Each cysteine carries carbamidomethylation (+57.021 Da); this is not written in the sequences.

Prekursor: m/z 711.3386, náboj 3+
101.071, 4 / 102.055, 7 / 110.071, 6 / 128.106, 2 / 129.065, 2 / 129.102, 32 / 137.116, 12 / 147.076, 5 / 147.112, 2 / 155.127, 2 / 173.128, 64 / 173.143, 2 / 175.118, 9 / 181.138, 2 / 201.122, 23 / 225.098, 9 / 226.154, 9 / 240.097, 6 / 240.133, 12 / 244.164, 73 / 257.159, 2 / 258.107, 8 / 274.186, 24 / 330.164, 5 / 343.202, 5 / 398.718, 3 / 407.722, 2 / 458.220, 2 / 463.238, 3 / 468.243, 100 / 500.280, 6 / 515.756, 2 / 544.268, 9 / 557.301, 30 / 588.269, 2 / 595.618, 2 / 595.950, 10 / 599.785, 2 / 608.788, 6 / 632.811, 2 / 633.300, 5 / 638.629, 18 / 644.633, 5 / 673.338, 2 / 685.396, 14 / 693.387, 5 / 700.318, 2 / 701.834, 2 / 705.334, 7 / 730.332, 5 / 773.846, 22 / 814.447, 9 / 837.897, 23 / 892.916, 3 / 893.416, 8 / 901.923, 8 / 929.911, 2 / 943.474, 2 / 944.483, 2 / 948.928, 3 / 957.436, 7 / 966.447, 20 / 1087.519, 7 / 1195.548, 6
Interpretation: SIEQKSNEEGSEEKGPEVR
Est. probability: 99%
Monoisotopic mass: 2131.0029 Da
Mass error: -4.2 ppm
Explained intensity: 53%
Bond coverage: 15 of 18
Taxon: Homo sapiens
Stretches of unproven order: S1-I2, N7-E8, P16-E17
Peak assignments:
| m/z | ion |
|---|---|
| 101.071 | immonium Q |
| 102.055 | immonium E |
| 173.128 | a2 |
| 175.118 | y1 |
| 201.122 | b2 |
| 240.097 | internal-EQ-H2O |
| 257.159 | y2-NH3 |
| 258.107 | internal-EQ |
| 274.186 | y2 |
| 330.164 | b3 |
| 343.202 | y6++ |
| 398.718 | y7-H2O++ |
| 407.722 | y7++ |
| 458.220 | b4 |
| 463.238 | y8-H2O++ |
| 500.280 | y4 |
| 515.756 | y9++ |
| 544.268 | y10++ |
| 557.301 | y5 |
| 599.785 | y11-H2O++ |
| 608.788 | y11++ |
| 644.633 | y17+++ |
| 673.338 | b6 |
| 685.396 | y6 |
| 705.334 | prec-H2O+++ |
| 730.332 | y13++ |
| 773.846 | y14++ |
| 814.447 | y7 |
| 837.897 | y15++ |
| 892.916 | y16-H2O++ |
| 893.416 | y16-NH3++ |
| 901.923 | y16++ |
| 929.911 | b17++ |
| 943.474 | y8 |
| 944.483 | y8 M+1 |
| 957.436 | y17-H2O++ |
| 966.447 | y17++ |
| 1087.519 | y10 |

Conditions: Derived from Homo sapiens. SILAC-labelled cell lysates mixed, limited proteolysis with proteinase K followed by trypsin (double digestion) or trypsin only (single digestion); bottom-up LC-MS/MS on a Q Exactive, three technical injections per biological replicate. The sample: material: cell lysate; method: SILAC, Q Exactive; silac pair: MCF-10A vs MCF-7. Fragmentation | HCD.